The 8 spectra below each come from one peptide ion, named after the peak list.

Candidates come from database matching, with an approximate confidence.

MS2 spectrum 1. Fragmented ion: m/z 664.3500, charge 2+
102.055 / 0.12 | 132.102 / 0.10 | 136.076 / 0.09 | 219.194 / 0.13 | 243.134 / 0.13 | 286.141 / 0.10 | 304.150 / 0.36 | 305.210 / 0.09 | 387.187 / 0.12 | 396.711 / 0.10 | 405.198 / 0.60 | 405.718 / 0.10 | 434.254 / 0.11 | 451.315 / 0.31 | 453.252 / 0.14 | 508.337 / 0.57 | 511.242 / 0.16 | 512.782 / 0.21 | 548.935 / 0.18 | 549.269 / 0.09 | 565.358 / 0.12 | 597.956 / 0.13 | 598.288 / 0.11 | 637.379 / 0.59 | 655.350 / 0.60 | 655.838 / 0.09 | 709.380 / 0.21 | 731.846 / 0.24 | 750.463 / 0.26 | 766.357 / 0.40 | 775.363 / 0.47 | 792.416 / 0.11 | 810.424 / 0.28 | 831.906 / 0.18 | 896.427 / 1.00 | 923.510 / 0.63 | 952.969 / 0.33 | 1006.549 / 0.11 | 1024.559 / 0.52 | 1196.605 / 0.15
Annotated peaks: 102.06: Imm-E; 132.10: y1; 286.14: y3-H2O; 304.15: y3; 305.21: intact tag; 387.19: y4-H2O; 405.20: y4; 434.25: b1; 655.35: precursor-H2O 2+; 655.84: precursor-NH3 2+; 709.38: b3; 792.42: b4-H2O; 810.42: b4; 923.51: b5; 1006.55: b6-H2O; 1024.56: b6; 1196.61: b8
Proposed peptide: (+304.21)-EFQTLTDGI
Probability correct: 0.98
PTMs: an iTRAQ 8-plex tag on the N-terminus; Calculated monoisotopic mass: 1326.6974 Da; Precursor mass error: -9.0 ppm; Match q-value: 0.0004; Source protein: H(+)-transporting two-sector ATPase (PTTT1_LOCUS9686, A0A8J9X105)

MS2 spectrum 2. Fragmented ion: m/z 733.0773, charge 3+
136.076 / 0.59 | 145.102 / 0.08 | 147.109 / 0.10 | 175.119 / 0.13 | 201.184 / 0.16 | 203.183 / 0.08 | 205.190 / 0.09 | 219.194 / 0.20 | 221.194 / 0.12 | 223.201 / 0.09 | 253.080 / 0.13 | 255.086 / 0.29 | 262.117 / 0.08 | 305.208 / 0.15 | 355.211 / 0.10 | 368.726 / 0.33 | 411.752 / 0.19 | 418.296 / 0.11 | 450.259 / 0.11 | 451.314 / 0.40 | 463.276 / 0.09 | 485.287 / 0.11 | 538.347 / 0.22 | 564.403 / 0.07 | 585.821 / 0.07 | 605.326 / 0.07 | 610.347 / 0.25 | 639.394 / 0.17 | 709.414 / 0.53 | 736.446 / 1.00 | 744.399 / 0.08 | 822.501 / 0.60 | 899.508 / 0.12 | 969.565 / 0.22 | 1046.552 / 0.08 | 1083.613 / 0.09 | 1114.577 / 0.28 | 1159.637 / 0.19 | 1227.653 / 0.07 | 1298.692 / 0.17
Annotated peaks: 136.08: Imm-Y; 262.12: internal-FN; 305.21: intact tag; 368.73: y4 2+; 450.26: y5 2+; 451.31: y1; 463.28: b2; 538.35: y2; 610.35: b3; 639.39: y3; 709.41: b4; 736.45: y4; 822.50: b5; 899.51: y5; 969.57: b6; 1083.61: b7; 1227.65: b9; 1298.69: b10
Proposed peptide: (+304.21)-SAFVLFNSGAYPTSK(+304.21)
Probability correct: 0.99
PTMs: an iTRAQ 8-plex tag on the N-terminus and an iTRAQ 8-plex tag on K15; Calculated monoisotopic mass: 2196.2040 Da; Precursor mass error: +2.7 ppm; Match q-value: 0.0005; Source protein: Photosystem II Psb31 protein domain-containing protein (PTTT1_LOCUS8987, A0A8J9SXJ5)

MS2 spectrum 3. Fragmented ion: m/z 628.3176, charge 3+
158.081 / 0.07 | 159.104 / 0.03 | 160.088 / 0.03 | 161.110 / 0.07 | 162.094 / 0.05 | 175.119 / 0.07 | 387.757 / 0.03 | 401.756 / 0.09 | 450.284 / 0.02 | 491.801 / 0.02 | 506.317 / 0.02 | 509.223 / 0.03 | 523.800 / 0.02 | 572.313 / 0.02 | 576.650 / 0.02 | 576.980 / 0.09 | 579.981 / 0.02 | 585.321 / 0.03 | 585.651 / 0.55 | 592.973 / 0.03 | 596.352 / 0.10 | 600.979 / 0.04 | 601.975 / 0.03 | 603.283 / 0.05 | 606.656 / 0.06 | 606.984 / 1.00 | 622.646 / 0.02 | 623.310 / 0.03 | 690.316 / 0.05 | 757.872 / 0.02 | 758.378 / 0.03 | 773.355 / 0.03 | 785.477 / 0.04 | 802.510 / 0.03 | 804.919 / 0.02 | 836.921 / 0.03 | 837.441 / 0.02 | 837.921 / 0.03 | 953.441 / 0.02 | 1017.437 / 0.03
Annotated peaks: 175.12: y1; 401.76: b4 2+; 450.28: b5 2+; 523.80: b6 2+; 603.28: y6; 606.98: precursor-CH4SO 3+; 622.65: precursor-NH3 3+; 690.32: y7; 773.36: y8-CH4SO; 785.48: b4-NH3; 802.51: b4; 1017.44: y10-CH4SO
Proposed peptide: (+304.21)-VRLEPM(+15.99)M(+15.99)SGGGQER
Probability correct: 0.90
PTMs: an iTRAQ 8-plex tag on the N-terminus, oxidation on M6 and oxidation on M7; Calculated monoisotopic mass: 1881.9344 Da; Precursor mass error: -1.8 ppm; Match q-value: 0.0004; Source protein: cysteine desulfurase (PTTT1_LOCUS46423, A0A8J9X822)

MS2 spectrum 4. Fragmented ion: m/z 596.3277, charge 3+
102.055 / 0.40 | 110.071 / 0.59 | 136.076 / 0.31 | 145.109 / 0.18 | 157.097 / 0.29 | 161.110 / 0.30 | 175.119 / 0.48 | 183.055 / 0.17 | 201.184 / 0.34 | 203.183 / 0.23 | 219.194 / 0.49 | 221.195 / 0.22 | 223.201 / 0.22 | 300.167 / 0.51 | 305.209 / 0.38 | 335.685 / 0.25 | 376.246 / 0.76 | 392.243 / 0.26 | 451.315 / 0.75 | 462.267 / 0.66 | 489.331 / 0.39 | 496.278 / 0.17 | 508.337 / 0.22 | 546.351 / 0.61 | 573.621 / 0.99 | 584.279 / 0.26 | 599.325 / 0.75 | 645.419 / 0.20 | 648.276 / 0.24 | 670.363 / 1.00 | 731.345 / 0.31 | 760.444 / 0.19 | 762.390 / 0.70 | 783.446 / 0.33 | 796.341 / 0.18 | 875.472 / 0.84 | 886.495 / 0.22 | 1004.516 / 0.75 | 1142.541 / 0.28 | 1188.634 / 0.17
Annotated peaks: 102.06: Imm-E; 110.07: Imm-H; 157.10: internal-GV; 175.12: y1; 300.17: y5 2+; 305.21: intact tag; 335.69: y6 2+; 376.25: b1; 462.27: y4; 489.33: b2; 546.35: b3; 599.33: y5; 645.42: b4; 670.36: y6; 760.44: b5; 783.45: y7; 875.47: b6; 1004.52: b7; 1142.54: y10; 1188.63: b9
Proposed peptide: (+304.21)-ALGVDDELAHSSLR
Probability correct: 0.99
PTMs: an iTRAQ 8-plex tag on the N-terminus; Calculated monoisotopic mass: 1785.9528 Da; Precursor mass error: +4.7 ppm; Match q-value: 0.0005; Source protein: cysteine desulfurase (PTTT1_LOCUS46423, A0A8J9X822)

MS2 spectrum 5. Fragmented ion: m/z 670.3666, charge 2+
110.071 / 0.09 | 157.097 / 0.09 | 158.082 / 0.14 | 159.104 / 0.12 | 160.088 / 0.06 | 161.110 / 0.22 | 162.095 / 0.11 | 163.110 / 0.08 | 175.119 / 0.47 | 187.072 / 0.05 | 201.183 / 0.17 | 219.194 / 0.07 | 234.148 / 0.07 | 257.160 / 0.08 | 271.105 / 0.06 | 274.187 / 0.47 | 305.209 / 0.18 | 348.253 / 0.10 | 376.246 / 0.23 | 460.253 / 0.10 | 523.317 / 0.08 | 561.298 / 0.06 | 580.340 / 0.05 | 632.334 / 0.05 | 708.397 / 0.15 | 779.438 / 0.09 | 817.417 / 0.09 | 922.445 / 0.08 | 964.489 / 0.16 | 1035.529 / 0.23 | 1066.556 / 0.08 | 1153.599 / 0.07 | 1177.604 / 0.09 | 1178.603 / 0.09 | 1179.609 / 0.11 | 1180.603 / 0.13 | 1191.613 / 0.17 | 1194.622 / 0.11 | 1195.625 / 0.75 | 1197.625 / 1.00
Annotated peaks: 175.12: y1; 257.16: y2-NH3; 274.19: y2; 348.25: a1; 376.25: b1; 460.25: y4; 523.32: b2; 561.30: y5; 580.34: b3; 632.33: y6; 708.40: b4; 779.44: b5; 817.42: y8; 964.49: y9; 1066.56: b8
Proposed peptide: (+304.21)-AFGQATGEVR
Probability correct: 0.99
PTMs: an iTRAQ 8-plex tag on the N-terminus; Calculated monoisotopic mass: 1338.7199 Da; Precursor mass error: -0.9 ppm; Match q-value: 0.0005; Source protein: Uncharacterized protein (PTTT1_LOCUS47376, A0A8J9XBX1)

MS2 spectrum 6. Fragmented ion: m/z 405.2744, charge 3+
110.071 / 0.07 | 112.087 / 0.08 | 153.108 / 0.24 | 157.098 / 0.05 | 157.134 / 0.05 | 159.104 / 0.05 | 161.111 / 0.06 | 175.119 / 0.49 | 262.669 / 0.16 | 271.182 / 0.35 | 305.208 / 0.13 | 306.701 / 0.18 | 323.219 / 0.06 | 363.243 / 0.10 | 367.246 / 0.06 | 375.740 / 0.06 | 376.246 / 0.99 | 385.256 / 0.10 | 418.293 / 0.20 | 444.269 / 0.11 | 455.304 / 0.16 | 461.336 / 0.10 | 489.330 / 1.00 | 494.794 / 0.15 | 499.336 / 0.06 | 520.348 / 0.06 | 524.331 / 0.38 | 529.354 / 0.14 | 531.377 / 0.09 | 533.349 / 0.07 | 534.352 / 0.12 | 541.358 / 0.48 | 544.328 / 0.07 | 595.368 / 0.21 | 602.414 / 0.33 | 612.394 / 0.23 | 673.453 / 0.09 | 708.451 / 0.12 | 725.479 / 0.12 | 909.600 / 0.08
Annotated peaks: 112.09: Imm-R-NH3; 175.12: y1; 262.67: y4-NH3 2+; 271.18: y4 2+; 306.70: y5 2+; 363.24: y6 2+; 367.25: internal-PLR; 376.25: b1; 461.34: a2; 489.33: b2; 520.35: b7 2+; 524.33: y4-NH3; 541.36: y4; 595.37: y5-NH3; 602.41: b3; 612.39: y5; 673.45: b4; 708.45: y6-NH3; 725.48: y6
Proposed peptide: (+304.21)-AILAPLRR
Probability correct: 0.99
PTMs: an iTRAQ 8-plex tag on the N-terminus; Calculated monoisotopic mass: 1212.7973 Da; Precursor mass error: +3.3 ppm; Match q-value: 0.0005; Source protein: Chaperonin GroEL, chloroplastic (groEL, A0T0H6)

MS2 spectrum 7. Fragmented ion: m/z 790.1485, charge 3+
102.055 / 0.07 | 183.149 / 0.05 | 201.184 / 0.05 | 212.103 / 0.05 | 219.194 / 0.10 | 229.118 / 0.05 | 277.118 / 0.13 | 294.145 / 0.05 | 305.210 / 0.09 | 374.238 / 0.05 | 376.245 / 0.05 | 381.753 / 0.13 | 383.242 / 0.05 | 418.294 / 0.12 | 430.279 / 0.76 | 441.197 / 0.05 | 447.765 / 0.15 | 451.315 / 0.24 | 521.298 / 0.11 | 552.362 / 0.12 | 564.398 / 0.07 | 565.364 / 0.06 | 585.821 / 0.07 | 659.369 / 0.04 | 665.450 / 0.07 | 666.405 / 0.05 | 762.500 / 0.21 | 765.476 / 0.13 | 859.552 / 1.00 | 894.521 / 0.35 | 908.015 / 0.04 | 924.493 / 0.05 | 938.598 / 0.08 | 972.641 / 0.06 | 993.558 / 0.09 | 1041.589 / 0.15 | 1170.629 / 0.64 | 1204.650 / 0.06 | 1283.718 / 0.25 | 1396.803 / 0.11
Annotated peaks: 305.21: intact tag; 418.29: b1; 451.32: y1; 564.40: y2; 938.60: y6; 993.56: b6; 1204.65: b8
Proposed peptide: (+304.21)-LM(+15.99)ITVDPNLIGGFLIK(+304.21)
Probability correct: 0.90
PTMs: an iTRAQ 8-plex tag on the N-terminus, oxidation on M2 and an iTRAQ 8-plex tag on K16; Calculated monoisotopic mass: 2367.4061 Da; Precursor mass error: +7.4 ppm; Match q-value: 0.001; Source protein: ATP synthase subunit delta, chloroplastic (atpD, A0T0F0)

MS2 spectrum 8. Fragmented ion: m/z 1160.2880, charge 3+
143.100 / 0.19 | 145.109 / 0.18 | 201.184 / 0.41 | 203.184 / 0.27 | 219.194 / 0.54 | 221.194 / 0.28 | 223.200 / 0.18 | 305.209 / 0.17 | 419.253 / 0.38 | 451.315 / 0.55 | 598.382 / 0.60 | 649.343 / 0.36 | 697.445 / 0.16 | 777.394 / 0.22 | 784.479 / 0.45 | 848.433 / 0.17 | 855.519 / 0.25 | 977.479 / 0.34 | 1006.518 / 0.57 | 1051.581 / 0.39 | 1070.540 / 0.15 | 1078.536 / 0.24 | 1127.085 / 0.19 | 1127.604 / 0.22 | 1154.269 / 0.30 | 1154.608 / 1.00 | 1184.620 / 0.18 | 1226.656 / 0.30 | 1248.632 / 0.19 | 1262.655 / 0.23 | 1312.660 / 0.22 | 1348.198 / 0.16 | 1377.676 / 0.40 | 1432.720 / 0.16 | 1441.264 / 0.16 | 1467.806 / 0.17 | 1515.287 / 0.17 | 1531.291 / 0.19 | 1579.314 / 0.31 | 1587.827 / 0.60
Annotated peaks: 305.21: intact tag; 419.25: b1; 451.32: y1; 598.38: y2; 649.34: b3; 697.45: y3; 777.39: b4; 784.48: y4; 848.43: b5; 855.52: y5; 977.48: b6; 1006.52: b13 2+; 1051.58: y13 2+; 1070.54: b14 2+; 1078.54: b7; 1127.09: b15 2+; 1154.27: precursor-H2O 3+; 1154.61: precursor-NH3 3+; 1226.66: y8; 1248.63: b17 2+; 1262.66: b9; 1312.66: b18 2+; 1348.20: b19 2+; 1377.68: b10; 1432.72: b21-NH3 2+; 1467.81: y10
Proposed peptide: (+304.21)-NTEQAETLADK(+304.21)SDQLNEQASVFK(+304.21)
Probability correct: 0.99
PTMs: an iTRAQ 8-plex tag on the N-terminus, an iTRAQ 8-plex tag on K11 and an iTRAQ 8-plex tag on K23; Calculated monoisotopic mass: 3477.8355 Da; Precursor mass error: +1.9 ppm; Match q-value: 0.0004; Source protein: V-SNARE coiled-coil homology domain-containing protein (PTTT1_LOCUS37370, A0A8J9X618)

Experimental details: Organism of origin: Phaeodactylum tricornutum. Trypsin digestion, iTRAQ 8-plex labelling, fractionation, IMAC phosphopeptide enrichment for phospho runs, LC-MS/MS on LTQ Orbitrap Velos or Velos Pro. The sample was digested using trypsin. Data acquired on LTQ Orbitrap Velos.